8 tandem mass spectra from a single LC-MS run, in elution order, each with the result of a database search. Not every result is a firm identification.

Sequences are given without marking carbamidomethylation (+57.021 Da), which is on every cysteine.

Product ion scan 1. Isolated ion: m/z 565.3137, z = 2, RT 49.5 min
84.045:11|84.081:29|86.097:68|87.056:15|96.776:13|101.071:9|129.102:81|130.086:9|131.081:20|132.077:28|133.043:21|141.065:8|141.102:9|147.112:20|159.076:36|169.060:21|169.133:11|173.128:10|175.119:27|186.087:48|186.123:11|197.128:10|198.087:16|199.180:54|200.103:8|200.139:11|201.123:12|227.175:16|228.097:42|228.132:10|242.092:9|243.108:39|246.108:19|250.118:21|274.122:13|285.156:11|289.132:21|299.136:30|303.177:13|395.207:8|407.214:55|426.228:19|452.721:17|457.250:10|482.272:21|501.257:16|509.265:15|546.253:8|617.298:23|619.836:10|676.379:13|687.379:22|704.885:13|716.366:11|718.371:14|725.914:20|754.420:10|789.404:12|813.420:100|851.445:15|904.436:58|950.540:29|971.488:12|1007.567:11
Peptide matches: not identified

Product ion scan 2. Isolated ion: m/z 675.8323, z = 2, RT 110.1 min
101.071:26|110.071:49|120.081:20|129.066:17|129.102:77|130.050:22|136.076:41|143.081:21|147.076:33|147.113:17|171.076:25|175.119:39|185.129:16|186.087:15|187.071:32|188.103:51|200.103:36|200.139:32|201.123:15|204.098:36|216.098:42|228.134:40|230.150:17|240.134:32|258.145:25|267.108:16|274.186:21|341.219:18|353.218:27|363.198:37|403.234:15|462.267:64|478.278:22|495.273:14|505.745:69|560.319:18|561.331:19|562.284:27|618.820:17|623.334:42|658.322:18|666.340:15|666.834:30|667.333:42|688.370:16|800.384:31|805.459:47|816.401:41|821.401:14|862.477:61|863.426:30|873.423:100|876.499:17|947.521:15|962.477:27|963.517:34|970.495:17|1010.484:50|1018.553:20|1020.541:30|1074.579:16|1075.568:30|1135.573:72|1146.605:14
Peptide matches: no confident match
Part of the spectrum fits: NLLHGPMQEVGR/2 at m/z 675.85, with y(1) 175.12, b(2) 228.13, b(3) 341.22, b(4) 478.28, y(7) 816.40, y(8) 873.42, y(9) 1010.48

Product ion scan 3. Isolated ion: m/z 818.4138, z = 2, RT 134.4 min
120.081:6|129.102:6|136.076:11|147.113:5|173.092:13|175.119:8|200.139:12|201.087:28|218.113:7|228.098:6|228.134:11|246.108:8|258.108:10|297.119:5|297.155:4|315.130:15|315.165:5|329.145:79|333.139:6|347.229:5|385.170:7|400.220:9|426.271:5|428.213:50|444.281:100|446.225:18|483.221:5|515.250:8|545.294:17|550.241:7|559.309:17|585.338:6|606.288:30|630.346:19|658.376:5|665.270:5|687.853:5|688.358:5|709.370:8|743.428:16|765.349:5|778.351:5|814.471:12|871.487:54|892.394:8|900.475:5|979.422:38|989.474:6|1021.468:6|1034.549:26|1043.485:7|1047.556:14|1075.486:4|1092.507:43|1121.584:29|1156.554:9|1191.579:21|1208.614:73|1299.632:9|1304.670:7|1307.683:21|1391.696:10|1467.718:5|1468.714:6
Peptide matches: not identified

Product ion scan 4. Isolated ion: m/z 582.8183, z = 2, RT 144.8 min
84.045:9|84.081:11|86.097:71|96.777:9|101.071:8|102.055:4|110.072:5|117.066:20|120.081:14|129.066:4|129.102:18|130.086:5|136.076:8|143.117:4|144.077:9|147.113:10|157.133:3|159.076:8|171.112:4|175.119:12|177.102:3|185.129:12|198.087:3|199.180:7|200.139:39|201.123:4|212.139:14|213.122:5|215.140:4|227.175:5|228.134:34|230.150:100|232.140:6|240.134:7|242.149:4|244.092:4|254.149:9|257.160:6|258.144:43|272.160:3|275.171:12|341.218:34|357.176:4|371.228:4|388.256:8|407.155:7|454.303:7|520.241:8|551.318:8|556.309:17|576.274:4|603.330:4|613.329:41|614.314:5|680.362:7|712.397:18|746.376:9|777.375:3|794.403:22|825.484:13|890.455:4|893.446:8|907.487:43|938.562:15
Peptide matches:
#1 QVEYELKQK (confidence 50%)
Marked peaks: [(84.05, "imm. E-H2O"), (84.08, "imm. K-NH3"), (86.10, "imm. L/I"), (101.07, "a(1)"), (102.06, "imm. E"), (129.10, "y(1)-H2O"), (130.09, "y(1)-NH3"), (136.08, "imm. Y"), (147.11, "y(1)"), (200.14, "a(2)"), (228.13, "b(2)"), (257.16, "y(2)-H2O"), (258.14, "y(2)-NH3"), (275.17, "y(2)"), (357.18, "b(3)"), (371.23, "internal-ELK"), (520.24, "b(4)"), (890.46, "b(7)")]

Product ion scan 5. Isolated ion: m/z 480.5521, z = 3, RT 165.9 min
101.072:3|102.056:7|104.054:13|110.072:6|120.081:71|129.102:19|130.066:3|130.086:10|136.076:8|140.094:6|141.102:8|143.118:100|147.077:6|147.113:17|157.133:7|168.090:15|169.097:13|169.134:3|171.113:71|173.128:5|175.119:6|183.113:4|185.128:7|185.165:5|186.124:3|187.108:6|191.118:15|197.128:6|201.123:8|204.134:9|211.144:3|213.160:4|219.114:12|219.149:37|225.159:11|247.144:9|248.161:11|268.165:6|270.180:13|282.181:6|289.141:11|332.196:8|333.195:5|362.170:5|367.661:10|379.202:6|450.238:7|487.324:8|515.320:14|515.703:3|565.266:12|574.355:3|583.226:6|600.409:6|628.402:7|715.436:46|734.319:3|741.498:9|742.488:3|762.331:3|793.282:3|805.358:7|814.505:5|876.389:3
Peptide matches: no peptide assigned

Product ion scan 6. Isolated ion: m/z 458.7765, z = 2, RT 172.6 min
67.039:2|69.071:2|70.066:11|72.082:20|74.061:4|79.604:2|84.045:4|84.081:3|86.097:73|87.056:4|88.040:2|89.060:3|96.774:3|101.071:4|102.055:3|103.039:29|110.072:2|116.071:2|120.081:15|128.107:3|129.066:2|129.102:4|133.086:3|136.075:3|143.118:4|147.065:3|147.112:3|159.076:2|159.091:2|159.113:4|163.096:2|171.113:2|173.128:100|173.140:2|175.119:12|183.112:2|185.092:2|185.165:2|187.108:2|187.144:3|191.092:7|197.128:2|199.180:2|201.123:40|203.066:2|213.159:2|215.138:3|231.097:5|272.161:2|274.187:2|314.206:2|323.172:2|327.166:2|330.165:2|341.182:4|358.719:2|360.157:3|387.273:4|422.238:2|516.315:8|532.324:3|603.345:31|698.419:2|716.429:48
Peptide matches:
#1 SILSELVR (confidence 95%)
Marked peaks: [(72.08, "imm. V"), (84.05, "imm. E-H2O"), (86.10, "imm. L/I"), (102.06, "imm. E"), (173.13, "a(2)"), (175.12, "y(1)"), (183.11, "b(2)-H2O"), (185.17, "internal-LV-CO"), (201.12, "b(2)"), (213.16, "internal-LV"), (274.19, "y(2)"), (314.21, "b(3)"), (330.17, "internal-LSE"), (358.72, "y(6) 2+"), (387.27, "y(3)"), (516.32, "y(4)"), (603.35, "y(5)"), (698.42, "y(6)-H2O"), (716.43, "y(6)")]

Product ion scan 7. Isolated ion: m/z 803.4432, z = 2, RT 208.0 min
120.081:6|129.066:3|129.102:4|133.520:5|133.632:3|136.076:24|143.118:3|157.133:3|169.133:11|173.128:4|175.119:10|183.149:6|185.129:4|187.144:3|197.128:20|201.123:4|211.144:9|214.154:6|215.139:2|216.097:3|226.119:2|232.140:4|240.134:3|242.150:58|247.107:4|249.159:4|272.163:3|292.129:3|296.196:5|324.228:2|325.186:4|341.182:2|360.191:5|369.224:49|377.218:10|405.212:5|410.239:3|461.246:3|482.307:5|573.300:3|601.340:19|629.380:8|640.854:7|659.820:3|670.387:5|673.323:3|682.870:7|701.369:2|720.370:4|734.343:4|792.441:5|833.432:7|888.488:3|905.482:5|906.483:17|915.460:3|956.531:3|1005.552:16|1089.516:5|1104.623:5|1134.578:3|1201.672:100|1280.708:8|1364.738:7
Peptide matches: unknown

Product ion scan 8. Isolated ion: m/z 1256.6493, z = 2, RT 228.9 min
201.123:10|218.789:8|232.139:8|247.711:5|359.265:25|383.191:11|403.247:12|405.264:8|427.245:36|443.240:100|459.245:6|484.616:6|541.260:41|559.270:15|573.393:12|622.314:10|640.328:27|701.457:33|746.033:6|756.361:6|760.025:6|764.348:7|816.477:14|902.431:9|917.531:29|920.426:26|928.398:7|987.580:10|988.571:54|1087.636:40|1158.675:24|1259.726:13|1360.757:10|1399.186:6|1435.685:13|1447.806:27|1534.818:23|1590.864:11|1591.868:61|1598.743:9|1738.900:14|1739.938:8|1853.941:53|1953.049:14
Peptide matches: unassigned

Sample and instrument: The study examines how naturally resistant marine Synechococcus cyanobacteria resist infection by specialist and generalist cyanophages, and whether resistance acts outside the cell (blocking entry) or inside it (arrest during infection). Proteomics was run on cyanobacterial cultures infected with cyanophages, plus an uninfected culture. Experimental condition: organism: Synechococcus; treatment: cyanophage infection. The peptides come from proteins digested with trypsin. Note that the data were acquired on Q Exactive with HCD fragmentation.